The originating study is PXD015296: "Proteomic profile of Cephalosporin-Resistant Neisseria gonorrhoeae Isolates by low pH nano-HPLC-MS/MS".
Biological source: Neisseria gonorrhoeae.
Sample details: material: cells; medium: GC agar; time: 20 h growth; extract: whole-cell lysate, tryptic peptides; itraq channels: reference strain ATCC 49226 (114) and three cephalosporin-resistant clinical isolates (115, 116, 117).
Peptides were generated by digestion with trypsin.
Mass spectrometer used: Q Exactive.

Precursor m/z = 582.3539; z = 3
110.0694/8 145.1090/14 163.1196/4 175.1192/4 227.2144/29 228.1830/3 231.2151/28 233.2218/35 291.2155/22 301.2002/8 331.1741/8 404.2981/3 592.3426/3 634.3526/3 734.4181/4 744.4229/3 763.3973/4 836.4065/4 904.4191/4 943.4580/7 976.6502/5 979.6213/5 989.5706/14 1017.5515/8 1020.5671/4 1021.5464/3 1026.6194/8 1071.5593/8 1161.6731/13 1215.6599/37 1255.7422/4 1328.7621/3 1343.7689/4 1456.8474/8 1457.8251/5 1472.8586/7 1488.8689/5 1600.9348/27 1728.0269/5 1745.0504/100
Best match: no reliable match